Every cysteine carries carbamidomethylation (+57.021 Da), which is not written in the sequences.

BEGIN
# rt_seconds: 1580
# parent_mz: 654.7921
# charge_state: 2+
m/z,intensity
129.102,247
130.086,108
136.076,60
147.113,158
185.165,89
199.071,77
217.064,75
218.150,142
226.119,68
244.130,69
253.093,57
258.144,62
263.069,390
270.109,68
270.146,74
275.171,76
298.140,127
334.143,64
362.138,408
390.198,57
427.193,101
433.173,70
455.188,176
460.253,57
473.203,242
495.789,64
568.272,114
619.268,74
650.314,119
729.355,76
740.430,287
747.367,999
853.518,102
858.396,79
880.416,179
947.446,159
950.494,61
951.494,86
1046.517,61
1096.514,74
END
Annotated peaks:
  147.11 y1 +K
  275.17 y2 +Q
  390.20 y3 +D
  650.31 y5 +PY
  747.37 y6 +P
  947.45 y8 +AE
  1046.52 y9 +V
  263.07 b2 +M(+15.99)D
  362.14 b3 +V
  433.17 b4 +A
  129.10 y1-H2O
  130.09 y1-NH3
  258.14 y2-NH3
  729.36 y6-H2O
  858.40 y7-H2O
  199.07 b2-CH4SO
  298.14 b3-CH4SO
  334.14 a3
  473.20 internal PPYD
  136.08 immonium Y
First choice: M(+15.99)DVAEPPYDQK
Estimated confidence: very strong, 99%
PTMs: oxidation on M1; Molecular formula: C56H85N13O21S; Theoretical neutral mass: 1307.5704 Da; Intensity explained: 64%; Order not shown by the fragments: M1-D2, P7-Y8

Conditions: Recorded for this sample: organism: Metallosphaera javensis and Candidatus Micrarchaeota ARM-1; material: whole cells; treatment: co-culture with symbiont ARM-1. Peptides were generated by digestion with trypsin. Instrument: Orbitrap Exploris 480, HCD.